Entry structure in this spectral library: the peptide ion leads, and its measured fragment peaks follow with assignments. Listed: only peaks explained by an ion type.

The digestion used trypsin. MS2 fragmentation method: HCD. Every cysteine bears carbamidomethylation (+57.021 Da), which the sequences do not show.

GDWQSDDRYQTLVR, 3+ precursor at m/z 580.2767
159.091 846 imm. W
173.055 39 b2
175.119 251 y1
468.275 269 y7^2+
525.787 559 y8^2+
583.300 251 y9^2+
626.816 999 y10^2+
682.334 620 y11-17^2+
690.845 680 y11^2+
783.893 111 y12^2+
Confidence in the match: 99%

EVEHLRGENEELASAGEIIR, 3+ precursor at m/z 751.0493
159.076 36 internal AS
175.118 125 y1
185.127 30 internal LA
201.122 275 a2
229.119 45 b2
401.286 43 y3
466.729 56 b8-18^2+
477.208 48 b4-18
523.755 129 b9-18^2+
530.333 45 y4
532.760 67 b9^2+
533.256 71 b9^2+ M+1
587.349 390 y5
588.275 127 b10-18^2+
588.776 174 b10-18^2+ M+1
597.280 237 b10^2+
652.794 470 b11-18^2+
658.386 306 y6
661.799 645 b11^2+
709.342 69 b12-18^2+
718.337 253 b12^2+
745.421 999 y7
753.861 54 b13^2+
788.363 42 b14-18^2+
816.455 865 y8
822.423 41 y15^2+
822.924 62 y15^2+ M+1
878.966 69 y16^2+
929.539 343 y9
947.493 134 y17^2+
1012.007 294 y18^2+
1058.582 110 y10
1193.555 75 b10
1304.593 59 b11-18
1305.562 63 b11-17
1322.592 142 b11
Confidence in the match: 99%